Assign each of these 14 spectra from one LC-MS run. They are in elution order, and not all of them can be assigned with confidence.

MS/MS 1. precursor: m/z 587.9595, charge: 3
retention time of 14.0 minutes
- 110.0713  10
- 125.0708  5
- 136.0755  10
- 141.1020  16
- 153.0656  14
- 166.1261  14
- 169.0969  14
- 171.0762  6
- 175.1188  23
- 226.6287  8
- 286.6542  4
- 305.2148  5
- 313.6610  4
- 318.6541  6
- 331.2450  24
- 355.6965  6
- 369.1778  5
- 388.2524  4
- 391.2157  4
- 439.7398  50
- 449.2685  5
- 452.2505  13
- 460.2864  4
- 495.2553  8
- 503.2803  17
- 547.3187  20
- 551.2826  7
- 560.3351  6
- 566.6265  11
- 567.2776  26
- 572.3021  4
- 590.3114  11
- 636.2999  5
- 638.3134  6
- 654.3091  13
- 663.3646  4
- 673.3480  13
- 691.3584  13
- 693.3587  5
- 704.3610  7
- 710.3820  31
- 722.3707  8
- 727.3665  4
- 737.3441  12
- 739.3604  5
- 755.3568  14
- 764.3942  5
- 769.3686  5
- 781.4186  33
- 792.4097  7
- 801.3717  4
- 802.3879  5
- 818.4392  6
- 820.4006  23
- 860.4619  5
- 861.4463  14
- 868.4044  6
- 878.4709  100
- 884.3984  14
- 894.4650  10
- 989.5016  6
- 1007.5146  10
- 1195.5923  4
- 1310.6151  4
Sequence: [+304.2071]-M[+15.9949]EVVDETEALQR and a sodium ion in place of a proton (+21.982 Da), position not fixed by the fragments - 0.40
Interpreted peaks: y1 175.12, intact tag 305.21, b1 452.25, parent-64(3+) 566.63, y5 638.31, y6 739.36, y7 868.40, b5 894.47, y11 1310.62

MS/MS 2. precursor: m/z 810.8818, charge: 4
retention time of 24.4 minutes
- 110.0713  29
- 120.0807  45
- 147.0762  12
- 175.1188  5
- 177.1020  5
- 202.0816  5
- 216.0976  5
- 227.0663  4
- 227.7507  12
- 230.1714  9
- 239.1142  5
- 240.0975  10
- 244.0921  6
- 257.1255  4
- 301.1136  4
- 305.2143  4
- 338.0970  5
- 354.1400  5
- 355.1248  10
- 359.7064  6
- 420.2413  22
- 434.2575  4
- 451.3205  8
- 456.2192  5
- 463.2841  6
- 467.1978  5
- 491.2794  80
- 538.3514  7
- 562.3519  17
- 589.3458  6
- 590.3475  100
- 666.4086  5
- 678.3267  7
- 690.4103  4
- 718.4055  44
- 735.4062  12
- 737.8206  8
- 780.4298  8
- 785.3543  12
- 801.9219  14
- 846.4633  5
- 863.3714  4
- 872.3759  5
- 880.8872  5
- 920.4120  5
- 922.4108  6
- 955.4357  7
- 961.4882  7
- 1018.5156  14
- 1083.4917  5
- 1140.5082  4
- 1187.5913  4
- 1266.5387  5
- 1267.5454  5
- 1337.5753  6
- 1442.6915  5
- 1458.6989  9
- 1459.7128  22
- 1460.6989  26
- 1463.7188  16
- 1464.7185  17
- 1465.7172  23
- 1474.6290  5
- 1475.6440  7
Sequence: [+304.2071]-DAVQQDGFNSLNTAHATENHGTGNHTAQ with an M+1 precursor - 0.85
Theoretical neutral mass: 3238.4948 Da
Intensity explained: 62%
Order not shown by the fragments: F8-L11, N12-A14, T17-N19, G21-N24, H25-A27
Interpreted peaks: immonium H 110.07, immonium F 120.08, y1 147.08, internal NS 202.08, internal NT 216.10, internal HT 239.11, internal QD 244.09, internal QQ 257.13, internal QDG 301.11, intact tag 305.21, b1 420.24, y4 456.22, a2 463.28, b2 491.28, a3 562.35, b3 590.35, a4 690.41, b4 718.41, y14(2+) 737.82, y8 785.35, b5 846.46, y17-17(2+) 872.38, y17(2+) 880.89, y9 922.41, b6 961.49, b7 1018.52, y12 1266.54, y12+i 1267.55, y13 1337.58, y14 1474.63, y14+i 1475.64

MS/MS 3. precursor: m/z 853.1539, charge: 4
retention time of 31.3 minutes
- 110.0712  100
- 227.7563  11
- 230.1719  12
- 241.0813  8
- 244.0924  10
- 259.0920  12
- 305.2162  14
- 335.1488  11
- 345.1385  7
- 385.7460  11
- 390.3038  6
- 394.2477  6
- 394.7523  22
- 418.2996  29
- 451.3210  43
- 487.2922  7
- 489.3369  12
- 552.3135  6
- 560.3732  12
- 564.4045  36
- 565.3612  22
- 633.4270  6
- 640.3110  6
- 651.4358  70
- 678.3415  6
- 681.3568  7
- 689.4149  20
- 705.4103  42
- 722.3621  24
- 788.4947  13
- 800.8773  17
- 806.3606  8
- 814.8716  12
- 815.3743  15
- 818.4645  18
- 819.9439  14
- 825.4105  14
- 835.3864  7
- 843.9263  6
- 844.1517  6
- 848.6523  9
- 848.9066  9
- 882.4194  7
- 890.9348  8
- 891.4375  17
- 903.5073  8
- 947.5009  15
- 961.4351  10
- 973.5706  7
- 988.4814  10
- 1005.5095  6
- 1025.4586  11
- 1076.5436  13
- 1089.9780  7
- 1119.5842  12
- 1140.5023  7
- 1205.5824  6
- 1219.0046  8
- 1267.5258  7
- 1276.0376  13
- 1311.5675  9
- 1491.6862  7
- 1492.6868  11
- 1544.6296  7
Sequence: [+304.2071]-IAAEEEEENDGHYQEEEEGGAHSLK[+304.2071] with an M+1 precursor - 0.50; or [+304.2071]-IAAEEEEENDGHYQ[+0.9840]EEEEGGAHSLK[+304.2071] - 0.30; or [+304.2071]-IAAEEEEEN[+0.9840]DGHYQEEEEGGAHSLK[+304.2071] - 0.05
Interpreted peaks (best match): immonium H 110.07, internal EE-18 241.08, internal EN 244.09, internal EE 259.09, intact tag 305.22, y4-18(2+) 385.75, a1 390.30, y4(2+) 394.75, b1 418.30, y1 451.32, y7(2+) 487.29, b2 489.34, b3 560.37, y2 564.40, y3-18 633.43, y3 651.44, b4 689.41, y4 788.49, b12-17(2+) 806.36, b12(2+) 814.87, b12(2+)+i 815.37, b5 818.46, parent-17(4+) 848.65, parent-17(4+)+i 848.91, y13-17(2+) 882.42, y13(2+) 890.93, y13(2+)+i 891.44, b6 947.50, y7 973.57, b7 1076.54, b8 1205.58, b11 1491.69, b11+i 1492.69

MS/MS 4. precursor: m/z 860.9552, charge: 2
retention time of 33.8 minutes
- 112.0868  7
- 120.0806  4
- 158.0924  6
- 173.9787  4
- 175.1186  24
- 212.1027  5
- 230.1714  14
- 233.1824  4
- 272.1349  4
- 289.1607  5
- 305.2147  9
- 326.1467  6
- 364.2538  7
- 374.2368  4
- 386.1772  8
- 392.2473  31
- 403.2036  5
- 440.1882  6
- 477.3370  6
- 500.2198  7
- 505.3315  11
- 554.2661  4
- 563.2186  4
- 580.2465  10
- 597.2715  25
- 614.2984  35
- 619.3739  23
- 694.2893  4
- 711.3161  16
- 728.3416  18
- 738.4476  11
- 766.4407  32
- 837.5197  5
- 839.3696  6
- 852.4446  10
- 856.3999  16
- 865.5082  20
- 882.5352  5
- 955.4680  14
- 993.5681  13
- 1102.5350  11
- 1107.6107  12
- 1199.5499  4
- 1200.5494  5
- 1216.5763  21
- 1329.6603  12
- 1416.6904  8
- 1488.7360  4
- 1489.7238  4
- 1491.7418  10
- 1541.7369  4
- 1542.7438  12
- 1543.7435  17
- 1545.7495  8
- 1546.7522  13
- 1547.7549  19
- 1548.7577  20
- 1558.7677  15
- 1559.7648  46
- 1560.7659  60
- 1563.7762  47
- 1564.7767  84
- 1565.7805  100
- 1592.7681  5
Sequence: [+304.2071]-SINFVQNPNNNR - 0.99
Theoretical neutral mass: 1719.8977 Da
Intensity explained: 46%
Termini: one end was not made by the enzyme
Order not shown by the fragments: P8-N9
Interpreted peaks: immonium R-17 112.09, immonium F 120.08, y1-17 158.09, y1 175.12, internal NP 212.10, y2-17 272.13, y2 289.16, intact tag 305.21, internal NPN 326.15, a1 364.25, y3-17 386.18, b1 392.25, y3 403.20, internal NPNN 440.19, a2 477.34, y4-17 500.22, b2 505.33, y5-17 597.27, y5 614.30, b3 619.37, y6-17 711.32, y6 728.34, a4 738.45, b4 766.44, y7-17 839.37, parent-17(2+) 852.44, y7 856.40, b5 865.51, y8 955.47, b6 993.57, y9 1102.54, b7 1107.61, y10-17 1199.55, y10-17+i 1200.55, y10 1216.58, y11 1329.66

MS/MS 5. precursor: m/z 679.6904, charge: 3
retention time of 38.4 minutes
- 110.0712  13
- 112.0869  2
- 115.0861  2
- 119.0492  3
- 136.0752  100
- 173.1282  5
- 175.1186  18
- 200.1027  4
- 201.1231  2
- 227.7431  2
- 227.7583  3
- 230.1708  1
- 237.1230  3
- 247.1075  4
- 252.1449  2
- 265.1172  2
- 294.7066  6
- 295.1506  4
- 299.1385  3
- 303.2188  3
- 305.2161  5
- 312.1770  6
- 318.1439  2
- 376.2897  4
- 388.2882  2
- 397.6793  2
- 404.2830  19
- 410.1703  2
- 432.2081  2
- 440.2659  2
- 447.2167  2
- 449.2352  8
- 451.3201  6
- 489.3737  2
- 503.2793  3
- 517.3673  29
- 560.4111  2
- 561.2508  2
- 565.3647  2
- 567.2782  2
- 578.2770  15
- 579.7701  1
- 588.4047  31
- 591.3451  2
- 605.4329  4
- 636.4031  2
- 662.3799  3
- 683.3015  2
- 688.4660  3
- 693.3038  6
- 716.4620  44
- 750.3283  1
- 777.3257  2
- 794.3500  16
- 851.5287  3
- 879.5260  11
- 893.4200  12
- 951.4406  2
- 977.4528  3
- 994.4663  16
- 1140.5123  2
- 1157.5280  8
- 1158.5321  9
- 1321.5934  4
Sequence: [+304.2071]-VLAQYYTVTDEHHR with an M+1 precursor - 0.99
Theoretical neutral mass: 2035.0448 Da
Intensity explained: 86%
Order not shown by the fragments: none
Interpreted peaks: immonium H 110.07, immonium R-17 112.09, immonium Y 136.08, internal TV-28 173.13, y1 175.12, internal AQ 200.10, internal TV 201.12, internal YT-28 237.12, internal YT-18 247.11, internal YT 265.12, y2-17 295.15, intact tag 305.22, y2 312.18, a1 376.29, y6(2+) 397.68, b1 404.28, y3-17 432.21, y7(2+) 447.22, y3 449.24, a2 489.37, b2 517.37, a3 560.41, y4-17 561.25, y4 578.28, b3 588.40, a4 688.47, y5 693.30, b4 716.46, y6-17 777.33, y6 794.35, a5 851.53, b5 879.53, y7 893.42, y8 994.47, y9-17 1140.51, y9 1157.53, y9+i 1158.53

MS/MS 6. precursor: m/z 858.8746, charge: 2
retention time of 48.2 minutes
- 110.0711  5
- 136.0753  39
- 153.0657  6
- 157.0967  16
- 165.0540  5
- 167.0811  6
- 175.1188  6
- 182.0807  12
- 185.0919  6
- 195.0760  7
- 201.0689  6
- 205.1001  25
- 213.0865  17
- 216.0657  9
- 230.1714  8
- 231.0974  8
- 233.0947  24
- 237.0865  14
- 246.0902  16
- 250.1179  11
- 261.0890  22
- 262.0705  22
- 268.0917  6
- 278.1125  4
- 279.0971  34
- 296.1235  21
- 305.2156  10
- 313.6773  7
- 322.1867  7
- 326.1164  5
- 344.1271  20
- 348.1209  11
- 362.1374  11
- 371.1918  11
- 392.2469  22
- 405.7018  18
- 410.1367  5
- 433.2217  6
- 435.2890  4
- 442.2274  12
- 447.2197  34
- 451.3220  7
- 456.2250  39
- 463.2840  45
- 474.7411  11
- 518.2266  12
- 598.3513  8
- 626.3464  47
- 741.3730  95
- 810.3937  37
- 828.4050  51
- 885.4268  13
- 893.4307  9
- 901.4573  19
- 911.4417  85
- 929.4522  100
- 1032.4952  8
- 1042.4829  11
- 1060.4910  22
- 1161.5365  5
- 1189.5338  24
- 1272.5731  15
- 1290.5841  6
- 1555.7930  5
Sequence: [+304.2071]-SAYDSTMETMNY - 0.99
Theoretical neutral mass: 1715.7343 Da
Intensity explained: 72%
Termini: one end was not made by the enzyme
Order not shown by the fragments: none
Interpreted peaks: immonium Y 136.08, y1 182.08, internal TM-28 205.10, internal ET-18 213.09, internal ET 231.10, internal TM 233.09, internal MN 246.09, internal ME 261.09, y2-18 278.11, y2-17 279.10, y2 296.12, intact tag 305.22, internal TME-18 344.13, internal TME 362.14, b1 392.25, y3-17 410.14, a2 435.29, b2 463.28, a3 598.35, b3 626.35, b4 741.37, b5-18 810.39, b5 828.41, a6 901.46, b6-18 911.44, b6 929.45, a7 1032.50, b7-18 1042.48, b7 1060.49, a8 1161.54, b8 1189.53, b9-18 1272.57, b9 1290.58

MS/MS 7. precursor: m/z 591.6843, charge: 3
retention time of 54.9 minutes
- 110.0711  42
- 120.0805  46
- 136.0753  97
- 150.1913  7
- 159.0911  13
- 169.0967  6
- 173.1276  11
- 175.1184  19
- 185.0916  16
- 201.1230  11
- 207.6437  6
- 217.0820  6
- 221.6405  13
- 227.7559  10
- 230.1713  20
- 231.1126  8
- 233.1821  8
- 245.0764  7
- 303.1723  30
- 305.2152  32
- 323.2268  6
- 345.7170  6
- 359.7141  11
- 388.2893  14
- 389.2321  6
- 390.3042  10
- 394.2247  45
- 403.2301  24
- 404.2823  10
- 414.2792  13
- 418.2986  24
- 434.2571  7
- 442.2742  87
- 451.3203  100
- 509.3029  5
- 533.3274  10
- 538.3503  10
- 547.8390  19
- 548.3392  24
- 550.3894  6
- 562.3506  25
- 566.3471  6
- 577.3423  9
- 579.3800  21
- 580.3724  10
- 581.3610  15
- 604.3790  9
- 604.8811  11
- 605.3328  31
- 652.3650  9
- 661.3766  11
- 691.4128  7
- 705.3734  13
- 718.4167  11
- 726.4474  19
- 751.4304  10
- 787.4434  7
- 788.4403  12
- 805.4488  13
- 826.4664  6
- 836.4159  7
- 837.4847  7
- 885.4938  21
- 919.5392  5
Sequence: [+304.2071]-HYLSLQFQK[+304.2071] with an M+1 precursor - 0.99
Theoretical neutral mass: 1771.0278 Da
Intensity explained: 64%
Order not shown by the fragments: L5-Q6
Interpreted peaks: immonium H 110.07, immonium F 120.08, immonium Y 136.08, internal LS-28 173.13, internal LS 201.12, b1(2+) 221.64, b2(2+) 303.17, intact tag 305.22, b3(2+) 359.71, b4-18(2+) 394.22, b4(2+) 403.23, a1 414.28, b1 442.27, y1 451.32, y2-17 562.35, a2 577.34, y2 579.38, b2 605.33, b8-18(2+) 652.37, b3 718.42, y3 726.45, b4-18 787.44, b4-18+i 788.44, b4 805.45, y4-17 837.48

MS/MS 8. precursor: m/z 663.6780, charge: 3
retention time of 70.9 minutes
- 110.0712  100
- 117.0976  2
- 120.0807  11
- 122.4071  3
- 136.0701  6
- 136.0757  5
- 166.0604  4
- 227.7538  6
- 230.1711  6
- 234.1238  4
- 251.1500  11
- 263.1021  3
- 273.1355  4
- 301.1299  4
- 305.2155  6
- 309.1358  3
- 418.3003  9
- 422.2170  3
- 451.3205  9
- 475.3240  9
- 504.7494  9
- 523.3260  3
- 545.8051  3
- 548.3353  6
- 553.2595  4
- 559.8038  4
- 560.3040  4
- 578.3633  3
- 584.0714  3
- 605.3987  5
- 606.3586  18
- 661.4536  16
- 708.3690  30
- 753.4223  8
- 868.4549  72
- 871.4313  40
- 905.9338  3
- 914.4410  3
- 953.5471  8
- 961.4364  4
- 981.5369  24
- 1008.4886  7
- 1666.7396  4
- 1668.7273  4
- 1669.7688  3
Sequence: [+304.2071]-LGMFDLHYC[+57.0215]D[-18.0106]K[+304.2071] - 0.90
Theoretical neutral mass: 1988.0145 Da
Intensity explained: 81%
Order not shown by the fragments: none
Interpreted peaks: immonium H 110.07, immonium F 120.08, immonium Y 136.08, internal LH 251.15, internal FD 263.10, internal HY-28 273.14, internal HY 301.13, intact tag 305.22, b1 418.30, y1 451.32, b2 475.32, y5(2+) 504.75, y2 548.34, b7(2+) 559.80, b7(2+)+i 560.30, a3 578.36, b3 606.36, y3 708.37, b4 753.42, b5 868.45, y4 871.43, a6 953.55, b6 981.54, y5 1008.49

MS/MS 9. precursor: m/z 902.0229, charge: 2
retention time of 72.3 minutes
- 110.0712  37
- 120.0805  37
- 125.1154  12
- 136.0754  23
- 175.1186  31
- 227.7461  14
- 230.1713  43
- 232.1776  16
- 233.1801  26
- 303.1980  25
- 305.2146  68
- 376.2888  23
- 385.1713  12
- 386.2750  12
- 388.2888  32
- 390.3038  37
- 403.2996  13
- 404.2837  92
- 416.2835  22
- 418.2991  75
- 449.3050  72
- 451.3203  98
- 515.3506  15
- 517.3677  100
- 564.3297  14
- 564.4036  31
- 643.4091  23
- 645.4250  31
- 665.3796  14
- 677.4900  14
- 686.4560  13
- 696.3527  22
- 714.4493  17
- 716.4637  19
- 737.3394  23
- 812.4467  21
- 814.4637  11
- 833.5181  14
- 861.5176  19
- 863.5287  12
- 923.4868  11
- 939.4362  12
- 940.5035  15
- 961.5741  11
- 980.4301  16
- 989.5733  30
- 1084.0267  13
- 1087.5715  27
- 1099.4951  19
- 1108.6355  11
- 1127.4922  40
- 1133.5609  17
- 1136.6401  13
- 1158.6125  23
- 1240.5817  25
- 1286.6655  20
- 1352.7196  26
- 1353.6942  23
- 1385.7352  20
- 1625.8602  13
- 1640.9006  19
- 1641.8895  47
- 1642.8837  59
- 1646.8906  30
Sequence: [+304.2071]-LVQAFQYT[-18.0106]DK[+304.2071] - 0.45; or [+304.2071]-LVQAFQYTD[-18.0106]K[+304.2071] - 0.20
The site of the modification is ambiguous.
Interpreted peaks (best match): immonium F 120.08, immonium Y 136.08, intact tag 305.21, a1 390.30, b1 418.30, y1 451.32, b2 517.37, b3 645.43, b4 716.46, y4 812.45, b5 863.53, y5-17 923.49, y5 940.50, y6 1087.57, b7-18 1136.64, y7 1158.61, y8 1286.67, b9 1352.72, y9 1385.74

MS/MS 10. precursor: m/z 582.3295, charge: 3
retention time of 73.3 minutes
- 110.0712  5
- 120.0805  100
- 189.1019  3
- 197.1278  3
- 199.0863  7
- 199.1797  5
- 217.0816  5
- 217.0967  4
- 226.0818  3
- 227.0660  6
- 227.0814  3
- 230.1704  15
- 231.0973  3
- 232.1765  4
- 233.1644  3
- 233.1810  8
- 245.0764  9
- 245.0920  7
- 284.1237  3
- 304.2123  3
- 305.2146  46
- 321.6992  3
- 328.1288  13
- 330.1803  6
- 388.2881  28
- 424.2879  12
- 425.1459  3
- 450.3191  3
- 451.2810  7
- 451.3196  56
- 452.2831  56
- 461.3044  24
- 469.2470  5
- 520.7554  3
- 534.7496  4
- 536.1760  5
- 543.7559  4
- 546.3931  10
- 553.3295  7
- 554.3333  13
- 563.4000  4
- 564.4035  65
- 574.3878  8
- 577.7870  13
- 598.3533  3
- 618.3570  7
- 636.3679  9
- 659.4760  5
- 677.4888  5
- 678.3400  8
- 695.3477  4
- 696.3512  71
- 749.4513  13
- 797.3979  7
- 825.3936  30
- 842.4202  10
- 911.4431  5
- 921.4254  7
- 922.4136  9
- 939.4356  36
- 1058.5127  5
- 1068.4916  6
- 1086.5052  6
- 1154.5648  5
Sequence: none found

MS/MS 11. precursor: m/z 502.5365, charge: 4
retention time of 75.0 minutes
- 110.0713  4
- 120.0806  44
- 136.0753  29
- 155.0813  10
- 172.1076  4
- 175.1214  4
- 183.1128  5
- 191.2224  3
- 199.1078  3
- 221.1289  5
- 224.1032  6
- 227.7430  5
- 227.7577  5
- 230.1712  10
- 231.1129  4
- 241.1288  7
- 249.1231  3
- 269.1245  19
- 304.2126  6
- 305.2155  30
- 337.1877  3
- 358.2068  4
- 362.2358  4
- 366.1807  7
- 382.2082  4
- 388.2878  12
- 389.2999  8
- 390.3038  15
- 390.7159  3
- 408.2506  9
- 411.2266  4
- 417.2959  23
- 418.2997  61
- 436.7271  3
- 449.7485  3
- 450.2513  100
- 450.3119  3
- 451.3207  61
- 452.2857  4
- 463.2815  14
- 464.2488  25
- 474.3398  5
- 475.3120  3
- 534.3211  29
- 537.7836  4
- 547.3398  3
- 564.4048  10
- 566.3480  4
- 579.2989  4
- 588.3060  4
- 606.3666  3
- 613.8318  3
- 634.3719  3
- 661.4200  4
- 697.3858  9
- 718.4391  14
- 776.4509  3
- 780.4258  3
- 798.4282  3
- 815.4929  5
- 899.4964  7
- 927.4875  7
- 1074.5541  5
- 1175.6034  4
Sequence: [+304.2071]-GTAYT[-18.0106]FFTPGNLK[+304.2071] - 0.85
Theoretical neutral mass: 2006.1122 Da
Intensity explained: 43%
Order not shown by the fragments: P9-N11
Interpreted peaks: immonium F 120.08, immonium Y 136.08, internal PGN 269.12, intact tag 305.22, b1 362.24, internal PGNL 382.21, y5-17(2+) 408.25, y1 451.32, b2 463.28, b3 534.32, y2 564.40, y3-17 661.42, b4 697.39, y4-17 718.44, b5 780.43, y5-17 815.49, a6 899.50, b6 927.49, b7 1074.55, b8 1175.60

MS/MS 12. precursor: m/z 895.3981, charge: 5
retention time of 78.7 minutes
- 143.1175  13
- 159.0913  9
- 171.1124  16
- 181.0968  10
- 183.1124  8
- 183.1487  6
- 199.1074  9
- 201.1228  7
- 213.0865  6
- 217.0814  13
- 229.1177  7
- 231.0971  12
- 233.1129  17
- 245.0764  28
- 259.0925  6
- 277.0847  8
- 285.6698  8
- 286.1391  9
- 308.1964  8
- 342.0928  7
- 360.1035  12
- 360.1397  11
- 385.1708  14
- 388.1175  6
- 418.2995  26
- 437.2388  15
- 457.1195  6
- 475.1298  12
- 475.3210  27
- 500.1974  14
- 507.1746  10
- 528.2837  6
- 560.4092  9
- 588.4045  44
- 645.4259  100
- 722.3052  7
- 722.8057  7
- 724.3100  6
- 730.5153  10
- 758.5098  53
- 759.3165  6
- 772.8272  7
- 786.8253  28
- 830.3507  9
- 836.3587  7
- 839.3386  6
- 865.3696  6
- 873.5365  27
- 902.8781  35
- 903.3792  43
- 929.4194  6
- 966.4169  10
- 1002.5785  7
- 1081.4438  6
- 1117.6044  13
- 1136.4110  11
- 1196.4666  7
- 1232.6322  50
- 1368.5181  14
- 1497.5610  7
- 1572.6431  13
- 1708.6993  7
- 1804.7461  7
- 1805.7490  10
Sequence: [+304.2071]-LGLGIDEDDPTADDTSAAVTEEM[+15.9949]PPLEGDDDTSRMEEVD with an M+2 precursor - 0.90
Theoretical neutral mass: 4469.9546 Da
Intensity explained: 83%
Order not shown by the fragments: P10-M23, P24-L26, G28-D29, S33-E37, V38-D39
Interpreted peaks: internal GL-28 143.12, internal GL 171.11, internal PT-18 181.10, internal VT-18 183.11, internal PT 199.11, internal VT 201.12, internal DP 213.09, internal DT 217.08, internal ID 229.12, internal TE 231.10, y2 233.11, internal DE 245.08, internal EE 259.09, internal EM[+15.9949] 277.08, internal GID 286.14, internal PPL 308.20, internal DED-18 342.09, internal DED 360.10, internal TEE 360.14, internal DPTA 385.17, b1 418.30, internal PPLE 437.24, internal DEDD 475.13, b2 475.32, internal PTADD 500.20, internal TEEM[+15.9949] 507.17, a3 560.41, b3 588.40, b4 645.43, a5 730.52, b5 758.51, y7 865.37, b6 873.54, y16(2+) 902.88, y16(2+)+i 903.38, y8 966.42, b7 1002.58, y9 1081.44, b8 1117.60, y10 1196.47, b9 1232.63, y12 1368.52, y13 1497.56, y16 1804.75, y16+i 1805.75

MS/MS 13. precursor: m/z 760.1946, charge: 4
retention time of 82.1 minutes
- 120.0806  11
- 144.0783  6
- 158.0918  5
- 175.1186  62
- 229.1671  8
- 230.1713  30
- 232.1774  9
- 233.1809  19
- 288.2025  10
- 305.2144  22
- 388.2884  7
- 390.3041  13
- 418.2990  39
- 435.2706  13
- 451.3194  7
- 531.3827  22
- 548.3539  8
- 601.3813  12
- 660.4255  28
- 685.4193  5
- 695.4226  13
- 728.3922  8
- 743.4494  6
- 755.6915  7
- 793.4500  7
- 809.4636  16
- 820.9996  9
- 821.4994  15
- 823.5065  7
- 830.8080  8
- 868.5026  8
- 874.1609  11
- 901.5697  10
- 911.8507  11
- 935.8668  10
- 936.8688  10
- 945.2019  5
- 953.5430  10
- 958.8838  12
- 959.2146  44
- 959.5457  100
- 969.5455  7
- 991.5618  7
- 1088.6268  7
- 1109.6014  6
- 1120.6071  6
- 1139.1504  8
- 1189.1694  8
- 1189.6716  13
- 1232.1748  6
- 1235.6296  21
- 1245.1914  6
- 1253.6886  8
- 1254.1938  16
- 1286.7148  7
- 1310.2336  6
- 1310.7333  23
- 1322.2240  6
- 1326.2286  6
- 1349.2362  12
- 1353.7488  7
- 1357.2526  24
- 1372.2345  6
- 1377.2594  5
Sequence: [+304.2071]-LLETTEEDK[+304.2071]QK[+304.2071]NFLFLR with an M+1 precursor - 0.99
Theoretical neutral mass: 3035.7477 Da
Intensity explained: 46%
Order not shown by the fragments: T4-E6, Q10-K11
Interpreted peaks: immonium F 120.08, y1-17 158.09, y1 175.12, y2 288.20, intact tag 305.21, a1 390.30, b1 418.30, y3 435.27, b2 531.38, y4 548.35, y9(3+) 601.38, b3 660.43, y8(2+) 685.42, y5 695.42, parent-17(4+) 755.69, y6 809.46, y9(2+) 901.57, b6 991.56, b7 1120.61, y14(2+) 1189.17, y14(2+)+i 1189.67, b8 1235.63, y15(2+) 1253.69, y15(2+)+i 1254.19, y16(2+) 1310.23, y16(2+)+i 1310.73

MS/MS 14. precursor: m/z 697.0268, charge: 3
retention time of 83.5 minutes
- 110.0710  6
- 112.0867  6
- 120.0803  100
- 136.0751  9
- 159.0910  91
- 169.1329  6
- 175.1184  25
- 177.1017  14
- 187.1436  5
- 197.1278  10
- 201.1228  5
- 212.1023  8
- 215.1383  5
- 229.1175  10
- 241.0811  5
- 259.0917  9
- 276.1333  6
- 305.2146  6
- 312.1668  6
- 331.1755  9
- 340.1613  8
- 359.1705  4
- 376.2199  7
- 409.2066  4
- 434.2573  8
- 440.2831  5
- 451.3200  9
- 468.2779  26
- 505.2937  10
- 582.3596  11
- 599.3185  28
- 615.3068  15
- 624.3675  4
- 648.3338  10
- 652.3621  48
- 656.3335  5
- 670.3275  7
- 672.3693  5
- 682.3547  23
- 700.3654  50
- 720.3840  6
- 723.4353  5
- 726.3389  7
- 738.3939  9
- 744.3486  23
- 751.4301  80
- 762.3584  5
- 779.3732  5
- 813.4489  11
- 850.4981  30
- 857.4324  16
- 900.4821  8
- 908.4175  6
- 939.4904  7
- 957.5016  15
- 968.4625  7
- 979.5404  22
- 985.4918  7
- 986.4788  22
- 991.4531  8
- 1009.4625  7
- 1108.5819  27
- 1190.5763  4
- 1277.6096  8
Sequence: [+304.2071]-YMTISGFQIEET[-18.0106]IDR - 0.45; or [+304.2071]-YMTISGFQIEETID[-18.0106]R - 0.20; or [+304.2071]-YMTISGFQIEE[-18.0106]TIDR - 0.15
The site of the modification is ambiguous.
Interpreted peaks (best match): immonium R-17 112.09, immonium F 120.08, immonium Y 136.08, y1 175.12, intact tag 305.21, a1 440.28, b1 468.28, b2 599.32, y5 615.31, a3 672.37, b3-18 682.35, b3 700.37, y6-18 726.34, y6 744.35, b4 813.45, y7 857.43, b5 900.48, b6-18 939.49, b6 957.50, y8-17 968.46, y8 985.49

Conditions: Sample origin: Homo sapiens. The sample: material: cells. Cleaved with trypsin. MS2 fragmentation method: HCD.